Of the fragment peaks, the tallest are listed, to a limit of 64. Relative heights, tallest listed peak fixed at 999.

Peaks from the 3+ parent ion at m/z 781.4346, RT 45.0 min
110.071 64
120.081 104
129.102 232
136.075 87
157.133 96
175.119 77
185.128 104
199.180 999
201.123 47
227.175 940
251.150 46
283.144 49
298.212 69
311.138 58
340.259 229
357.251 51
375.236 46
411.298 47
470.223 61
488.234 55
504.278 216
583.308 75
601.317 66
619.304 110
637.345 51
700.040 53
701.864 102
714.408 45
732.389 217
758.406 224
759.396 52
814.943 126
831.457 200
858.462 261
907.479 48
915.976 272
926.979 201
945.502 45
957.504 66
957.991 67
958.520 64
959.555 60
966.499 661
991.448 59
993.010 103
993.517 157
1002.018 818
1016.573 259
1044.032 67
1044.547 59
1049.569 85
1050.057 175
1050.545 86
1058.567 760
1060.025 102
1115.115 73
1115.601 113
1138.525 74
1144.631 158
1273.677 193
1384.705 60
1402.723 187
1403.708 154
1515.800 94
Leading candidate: LLLATDSLLEEQGKVLDELSR, firm
Chemical formula: C102H176N26O36; Precursor error: +3.4 ppm; Intensity explained: 78%; Cleavages seen: 18 of 20; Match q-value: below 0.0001; Protein: Miro domain protein (Amuc_1762, B2UMM4); Precursor neutral mass: 2341.282 Da; Order not fixed by the main ion series: L19-S20
Peak labels: 157.133 -> int LA-CO | 175.119 -> y1 | 185.128 -> int LA | 199.180 -> a2 | 201.123 -> int SL | 227.175 -> b2 | 298.212 -> int LLA | 340.259 -> b3 | 375.236 -> y3 | 411.298 -> b4 | 504.278 -> y4 | 619.304 -> y5 | 637.345 -> y11²⁺ | 701.864 -> y12²⁺ | 714.408 -> b7 | 732.389 -> y6 | 758.406 -> y13²⁺ | 814.943 -> y14²⁺ | 831.457 -> y7 | 858.462 -> y15²⁺ | 915.976 -> y16²⁺ | 957.504 -> y17-H2O²⁺ | 957.991 -> y17-NH3²⁺ | 959.555 -> y8 | 966.499 -> y17²⁺ | 993.010 -> y18-H2O²⁺ | 993.517 -> y18-H2O²⁺+i | 1002.018 -> y18²⁺ | 1016.573 -> y9 | 1050.057 -> y19-NH3²⁺ | 1058.567 -> y19²⁺ | 1144.631 -> y10 | 1273.677 -> y11 | 1384.705 -> y12-H2O | 1402.723 -> y12 | 1515.800 -> y13

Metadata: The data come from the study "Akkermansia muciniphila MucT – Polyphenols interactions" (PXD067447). Organism: Akkermansia muciniphila ATCC BAA-835. Sample details: strain: MucT (ATCC BAA-835); material: cells; medium: basal medium; treatment: vehicle control; time: 21 h. Enzyme used for proteolysis: trypsin. MS2 spectra: HCD, acquired on Orbitrap Exploris 480.